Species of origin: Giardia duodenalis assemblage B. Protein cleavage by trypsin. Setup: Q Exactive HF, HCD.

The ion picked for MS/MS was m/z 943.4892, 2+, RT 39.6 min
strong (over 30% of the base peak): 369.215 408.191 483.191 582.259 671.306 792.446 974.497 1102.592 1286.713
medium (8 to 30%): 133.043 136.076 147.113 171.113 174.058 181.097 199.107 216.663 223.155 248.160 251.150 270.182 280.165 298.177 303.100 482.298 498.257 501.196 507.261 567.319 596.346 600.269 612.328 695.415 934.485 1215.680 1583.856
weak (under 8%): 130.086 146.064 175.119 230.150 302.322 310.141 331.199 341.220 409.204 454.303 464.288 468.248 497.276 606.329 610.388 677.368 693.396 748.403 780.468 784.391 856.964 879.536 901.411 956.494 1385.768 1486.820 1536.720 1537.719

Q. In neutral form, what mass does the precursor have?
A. It is 1884.964 Da, since (m/z − 1.00728) × 2 gives that value.

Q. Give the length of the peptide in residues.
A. Number of residues: 17.

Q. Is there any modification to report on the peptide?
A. Yes, this peptide has acetylation on the N-terminus and carbamidomethylation on C15.

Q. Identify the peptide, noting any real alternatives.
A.
* [Acetyl]-MEPTVAIKPEAAVVC[Carbamidomethyl]TK - 0.99

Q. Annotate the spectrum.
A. 147.11 is y(1) | 248.16 is y(2) | 408.19 is y(3) | 507.26 is y(4) | 606.33 is y(5) | 677.37 is y(6) | 748.40 is y(7) | 974.50 is y(9) | 1102.59 is y(10) | 1215.68 is y(11) | 1286.71 is y(12) | 1385.77 is y(13) | 693.40 is y(13)++ | 1486.82 is y(14) | 792.45 is y(15)++ | 856.96 is y(16)++ | 174.06 is b(1) | 303.10 is b(2) | 501.20 is b(4) | 600.27 is b(5) | 671.31 is b(6) | 784.39 is b(7) | 130.09 is y(1)-NH3 | 230.15 is y(2)-H2O | 956.49 is y(9)-H2O | 483.19 is b(4)-H2O | 582.26 is b(5)-H2O | 146.06 is a(1) | 934.49 is precursor-H2O++ | 171.11 is internal VA | 181.10 is internal PT-H2O | 199.11 is internal PT | 270.18 is internal AVV | 280.17 is internal PTV-H2O | 298.18 is internal PTV | 341.22 is internal AAVV | 369.22 is internal PTVA | 468.25 is internal PEAAV | 482.30 is internal PTVAI | 610.39 is internal PTVAIK | 133.04 is immonium C(cam)

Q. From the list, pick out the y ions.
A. y1, y2, y3, y4, y5, y6, y7, y9, y10, y11, y12, y13, y14, y15 and y16.

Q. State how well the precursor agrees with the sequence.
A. The expected m/z is 943.4917, making the error -2.7 ppm.

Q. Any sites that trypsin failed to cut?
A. No site was missed.